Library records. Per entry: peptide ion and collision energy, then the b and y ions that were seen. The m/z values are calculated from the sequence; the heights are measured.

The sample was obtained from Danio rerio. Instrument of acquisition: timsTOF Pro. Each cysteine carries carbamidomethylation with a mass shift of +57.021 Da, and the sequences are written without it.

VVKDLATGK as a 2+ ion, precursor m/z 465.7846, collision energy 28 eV
pico 732.425 intens. 100 y7
pico 604.330 intens. 70 y6
pico 376.219 intens. 43 y4
pico 626.387 intens. 32 b6
pico 489.303 intens. 30 y5
pico 831.493 intens. 29 y8
pico 327.239 intens. 22 b3
pico 305.182 intens. 16 y3
pico 442.266 intens. 11 b4
pico 204.134 intens. 10 y2
pico 555.350 intens. 5 b5

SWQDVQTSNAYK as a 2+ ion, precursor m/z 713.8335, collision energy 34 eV
pico 495.256 intens. 100 y4
pico 616.273 intens. 79 b5
pico 381.213 intens. 75 y3
pico 1025.490 intens. 66 y9
pico 310.176 intens. 47 y2
pico 811.394 intens. 44 y7
pico 274.119 intens. 36 b2
pico 910.463 intens. 34 y8
pico 517.204 intens. 32 b4
pico 845.379 intens. 27 b7
pico 402.177 intens. 26 b3
pico 582.288 intens. 26 y5
pico 1117.491 intens. 26 b10
pico 1153.548 intens. 25 y10
pico 683.336 intens. 16 y6

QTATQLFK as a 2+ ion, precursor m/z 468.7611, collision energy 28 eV
pico 230.114 intens. 100 b2
pico 407.265 intens. 86 y3
pico 294.181 intens. 71 y2
pico 707.409 intens. 71 y6
pico 301.151 intens. 69 b3
pico 636.372 intens. 63 y5
pico 790.409 intens. 54 b7
pico 402.198 intens. 47 b4
pico 808.456 intens. 46 y7
pico 530.257 intens. 42 b5
pico 535.324 intens. 39 y4

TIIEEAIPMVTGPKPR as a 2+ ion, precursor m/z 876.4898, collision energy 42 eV
pico 982.550 intens. 100 y9
pico 657.345 intens. 34 b6
pico 770.429 intens. 13 b7
pico 586.308 intens. 13 b5
pico 1095.634 intens. 10 y10
pico 655.389 intens. 8 y6
pico 1166.671 intens. 8 y11
pico 328.223 intens. 7 b3
pico 554.341 intens. 7 y5
pico 457.266 intens. 6 b4
pico 215.139 intens. 5 b2
pico 272.172 intens. 4 y2
pico 867.482 intens. 4 b8
pico 754.457 intens. 4 y7
pico 1424.757 intens. 3 y13
pico 1295.714 intens. 3 y12
pico 497.319 intens. 3 y4
pico 885.497 intens. 2 y8
pico 400.267 intens. 2 y3
pico 1198.639 intens. 1 b11
pico 998.523 intens. 1 b9
pico 1537.841 intens. 1 y14
pico 1097.591 intens. 1 b10

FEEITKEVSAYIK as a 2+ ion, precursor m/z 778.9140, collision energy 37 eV
pico 406.161 intens. 100 b3
pico 809.440 intens. 90 y7
pico 620.293 intens. 57 b5
pico 680.398 intens. 56 y6
pico 519.245 intens. 53 b4
pico 877.430 intens. 51 b7
pico 277.118 intens. 44 b2
pico 494.297 intens. 44 y4
pico 1297.631 intens. 43 b11
pico 581.329 intens. 40 y5
pico 260.197 intens. 39 y2
pico 976.499 intens. 37 b8
pico 423.260 intens. 32 y3
pico 937.535 intens. 31 y8
pico 1151.667 intens. 30 y10
pico 1063.531 intens. 26 b9
pico 1280.710 intens. 26 y11
pico 1038.583 intens. 21 y9
pico 1410.715 intens. 11 b12
pico 1134.568 intens. 10 b10

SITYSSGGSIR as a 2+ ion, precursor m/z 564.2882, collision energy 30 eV
pico 663.342 intens. 100 y7
pico 576.310 intens. 38 y6
pico 826.405 intens. 28 y8
pico 489.278 intens. 17 y5
pico 302.171 intens. 17 b3
pico 432.257 intens. 6 y4
pico 927.453 intens. 4 y9
pico 552.266 intens. 4 b5
pico 375.235 intens. 2 y3
pico 288.203 intens. 2 y2
pico 465.234 intens. 2 b4
pico 201.123 intens. 1 b2
pico 1040.537 intens. 1 y10
pico 840.373 intens. 1 b9

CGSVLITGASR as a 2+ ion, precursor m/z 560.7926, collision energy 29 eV
pico 717.425 intens. 100 y7
pico 491.257 intens. 98 y5
pico 604.341 intens. 66 y6
pico 404.160 intens. 32 b4
pico 390.210 intens. 21 y4
pico 517.244 intens. 13 b5
pico 816.494 intens. 13 y8
pico 960.547 intens. 10 y10
pico 333.188 intens. 7 y3
pico 218.059 intens. 7 b2
pico 262.151 intens. 7 y2
pico 630.328 intens. 5 b6
pico 305.091 intens. 5 b3
pico 731.376 intens. 4 b7
pico 903.526 intens. 2 y9

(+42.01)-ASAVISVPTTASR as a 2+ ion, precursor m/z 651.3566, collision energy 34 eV
pico 632.336 intens. 100 y6
pico 371.193 intens. 87 b4
pico 272.124 intens. 81 b3
pico 931.521 intens. 67 y9
pico 731.405 intens. 53 y7
pico 262.151 intens. 43 y2
pico 201.087 intens. 37 b2
pico 1030.589 intens. 35 y10
pico 818.437 intens. 27 y8
pico 434.236 intens. 26 y4
pico 484.277 intens. 21 b5
pico 535.283 intens. 19 y5
pico 333.188 intens. 8 y3
pico 571.309 intens. 8 b6
pico 670.377 intens. 7 b7